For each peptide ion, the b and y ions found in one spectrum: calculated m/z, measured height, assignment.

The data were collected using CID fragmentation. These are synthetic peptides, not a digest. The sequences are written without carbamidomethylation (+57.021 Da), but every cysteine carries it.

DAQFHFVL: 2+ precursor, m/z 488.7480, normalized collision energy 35
423.2007 1.00 (b7++)
845.3940 0.70 (b7)
395.7159 0.19 (y6++)
662.3661 0.16 (y5)
790.4246 0.08 (y6)
746.3256 0.07 (b6)
515.2977 0.04 (y4)
315.1299 0.04 (b3)
462.1983 0.03 (b4)
599.2573 0.03 (b5)
187.0713 0.03 (b2)
231.1703 0.03 (y2)
378.2387 0.02 (y3)
373.6665 0.02 (b6++)
258.1525 0.01 (y4++)
300.1323 0.01 (b5++)
861.4617 0.01 (y7)

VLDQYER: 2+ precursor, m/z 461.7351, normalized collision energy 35
710.3104 1.00 (y5)
213.1598 0.23 (b2)
823.3945 0.07 (y6)
595.2834 0.07 (y4)
467.2249 0.07 (y3)
328.1867 0.05 (b3)
412.2009 0.05 (y6++)
304.1616 0.03 (y2)
175.1190 0.03 (y1)
355.6588 0.03 (y5++)
748.3512 0.03 (b6)
619.3086 0.02 (b5)
456.2453 0.01 (b4)
298.1454 0.01 (y4++)

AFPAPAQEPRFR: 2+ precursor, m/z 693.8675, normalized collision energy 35
584.8147 1.00 (y10++)
575.3412 0.33 (y4)
500.7698 0.28 (y8++)
1000.5323 0.15 (y8)
812.3937 0.08 (b8)
658.3489 0.07 (y11++)
1168.6222 0.04 (y10)
316.1656 0.03 (b3)
1212.6160 0.03 (b11)
1071.5695 0.02 (y9)
536.2883 0.02 (y9++)
322.1874 0.02 (y2)
1065.5476 0.02 (b10)
832.4424 0.02 (y6)
387.2027 0.02 (b4)
555.2925 0.02 (b6)
903.4796 0.01 (y7)
533.2775 0.01 (b10++)
219.1128 0.01 (b2)
704.3839 0.01 (y5)
484.2554 0.01 (b5)
416.7249 0.01 (y6++)
683.3511 0.01 (b7)
452.2434 0.01 (y7++)
478.2885 0.01 (y3)
909.4465 0.01 (b9)

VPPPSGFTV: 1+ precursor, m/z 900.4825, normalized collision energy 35
704.3614 1.00 (y7)
801.4141 0.46 (y8)
682.3559 0.11 (b7)
783.4036 0.08 (b8)
607.3086 0.03 (y6)
535.2875 0.02 (b6)
478.2660 0.01 (b5)
294.1812 0.01 (b3)
391.2340 0.01 (b4)
510.2558 0.01 (y5)
366.2024 0.01 (y3)

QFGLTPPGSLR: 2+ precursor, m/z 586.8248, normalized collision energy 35
626.3621 1.00 (y6)
727.4097 0.42 (y7)
547.2875 0.22 (b5)
897.5153 0.15 (y9)
529.3093 0.13 (y5)
446.2398 0.12 (b4)
798.4145 0.08 (b8)
313.6847 0.06 (y6++)
998.5306 0.05 (b10)
375.2350 0.05 (y3)
276.1343 0.04 (b2)
175.1190 0.04 (y1)
288.2030 0.03 (y2)
522.7955 0.02 (y10++)
364.2085 0.02 (y7++)
1044.5836 0.02 (y10)
840.4938 0.02 (y8)
449.2613 0.02 (y9++)
432.2565 0.02 (y4)
333.1557 0.02 (b3)
644.3402 0.02 (b6)
885.4465 0.01 (b9)
741.3930 0.01 (b7)
265.1583 0.01 (y5++)

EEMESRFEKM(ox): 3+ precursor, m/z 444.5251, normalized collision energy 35
407.1998 1.00 (y6++)
471.7211 0.48 (y7++)
537.2413 0.25 (y8++)
423.1908 0.21 (y3)
363.6838 0.14 (y5++)
570.2592 0.07 (y4)
519.1755 0.04 (b4)
166.0532 0.03 (y1)
583.7610 0.02 (b9++)
285.6332 0.01 (y4++)
294.1482 0.01 (y2)
381.6580 0.01 (b6++)
259.0925 0.01 (b2)
601.7626 0.01 (y9++)
455.1922 0.01 (b7++)
212.0990 0.01 (y3++)
606.2076 0.01 (b5)
726.3604 0.01 (y5)
762.3087 0.01 (b6)
909.3771 0.01 (b7)
813.3923 0.01 (y6)

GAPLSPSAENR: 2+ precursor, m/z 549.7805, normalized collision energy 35
485.7513 1.00 (y9++)
673.3264 0.26 (y6)
426.2347 0.16 (b5)
760.3584 0.13 (y7)
339.2027 0.03 (b4)
873.4424 0.01 (y8)
226.1186 0.01 (b3)
970.4952 0.01 (y9)
523.2875 0.01 (b6)
289.1619 0.01 (y2)
576.2736 0.01 (y5)
810.3992 0.01 (b9)
380.6828 0.01 (y7++)
418.2045 0.01 (y3)
681.3566 0.01 (b8)
521.2698 0.01 (y10++)
489.2416 0.01 (y4)
924.4421 0.01 (b10)
610.3195 0.01 (b7)
175.1190 0.01 (y1)
337.1668 0.01 (y6++)
437.2249 0.01 (y8++)
288.6404 0.01 (y5++)
1041.5323 0.01 (y10)